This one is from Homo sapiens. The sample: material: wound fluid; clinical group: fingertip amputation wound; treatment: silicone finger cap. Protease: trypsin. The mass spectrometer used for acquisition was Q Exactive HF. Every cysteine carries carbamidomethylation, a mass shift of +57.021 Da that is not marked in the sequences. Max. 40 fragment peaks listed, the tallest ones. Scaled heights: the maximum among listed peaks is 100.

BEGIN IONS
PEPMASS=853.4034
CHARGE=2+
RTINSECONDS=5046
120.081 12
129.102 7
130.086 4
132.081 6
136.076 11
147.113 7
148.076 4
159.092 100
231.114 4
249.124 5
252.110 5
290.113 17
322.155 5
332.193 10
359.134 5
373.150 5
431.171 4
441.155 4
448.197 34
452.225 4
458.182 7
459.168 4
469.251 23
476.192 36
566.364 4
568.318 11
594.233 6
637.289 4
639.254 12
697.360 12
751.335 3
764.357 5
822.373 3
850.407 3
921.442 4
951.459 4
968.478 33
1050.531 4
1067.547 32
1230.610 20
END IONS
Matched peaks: 147.11 [y1 +K], 332.19 [y3 +NA], 469.25 [y4 +H], 568.32 [y5 +V], 697.36 [y6 +E], 968.48 [y9 +DGV], 1067.55 [y10 +V], 1230.61 [y11 +Y], 290.11 [b2 +[Formyl]-FN], 476.19 [b3 +W], 639.25 [b4 +Y], 129.10 [y1-H2O], 130.09 [y1-NH3], 452.23 [y4-NH3], 951.46 [y9-NH3], 458.18 [b3-H2O], 459.17 [b3-NH3], 148.08 [a1], 448.20 [a3], 252.11 [int(HN)], 120.08 [immonium F], 136.08 [immonium Y], 159.09 [immonium W]
Candidate peptides:
1) [Formyl]-FNWYVDGVEVHNAK, 0.85
Mods: formylation on the N-terminus
Chemical formula: C79H108N20O23
Precursor error: +1.5 ppm
Matched intensity: 84%
Cleavages seen: 9 of 13
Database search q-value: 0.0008
Precursor neutral mass: 1704.792 Da
Order taken from the database: F1-N2, D6-V8, N12-A13